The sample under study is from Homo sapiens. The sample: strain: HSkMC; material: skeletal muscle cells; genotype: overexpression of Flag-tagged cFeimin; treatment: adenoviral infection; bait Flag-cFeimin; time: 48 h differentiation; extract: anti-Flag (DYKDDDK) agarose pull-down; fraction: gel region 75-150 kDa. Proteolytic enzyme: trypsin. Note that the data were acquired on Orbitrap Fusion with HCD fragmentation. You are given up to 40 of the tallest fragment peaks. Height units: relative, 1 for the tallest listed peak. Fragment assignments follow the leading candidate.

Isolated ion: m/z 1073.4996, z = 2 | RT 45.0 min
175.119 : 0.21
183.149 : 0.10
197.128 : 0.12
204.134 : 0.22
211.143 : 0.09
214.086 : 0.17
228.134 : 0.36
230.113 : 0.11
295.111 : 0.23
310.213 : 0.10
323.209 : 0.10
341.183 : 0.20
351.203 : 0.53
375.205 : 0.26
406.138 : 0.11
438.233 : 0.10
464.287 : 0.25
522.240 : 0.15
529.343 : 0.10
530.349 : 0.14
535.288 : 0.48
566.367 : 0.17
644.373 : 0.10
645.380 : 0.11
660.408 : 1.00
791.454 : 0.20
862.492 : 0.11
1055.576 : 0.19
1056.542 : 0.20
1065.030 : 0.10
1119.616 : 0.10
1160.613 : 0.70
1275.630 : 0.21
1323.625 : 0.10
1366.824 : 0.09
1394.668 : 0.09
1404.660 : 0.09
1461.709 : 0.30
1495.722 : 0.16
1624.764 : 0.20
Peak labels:
197.128,internal-PV
204.134,y2
228.134,b2
295.111,internal-FM(ox)
310.213,internal-PVI
351.203,y3
375.205,b3
464.287,y4
522.240,b4
660.408,y6
791.454,y7
862.492,y8
1160.613,y11
1275.630,y12
1461.709,y14
1624.764,y15
Rank 1: VQFM(ox)YGEDPSNAMPVIFGK
Confidence: very high, 99%
Modified residues: oxidation on M4
Chemical formula: C97H144N22O29S2
Precursor error: -3.0 ppm
Share of listed intensity explained: 59%
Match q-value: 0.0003
Source protein: Dedicator of cytokinesis protein 7 (DOCK7, Q96N67)
Location: 587-605
Order not fixed by the main ion series: V1-Q2, G6-E7, P9-N11, P14-V15, G18-K19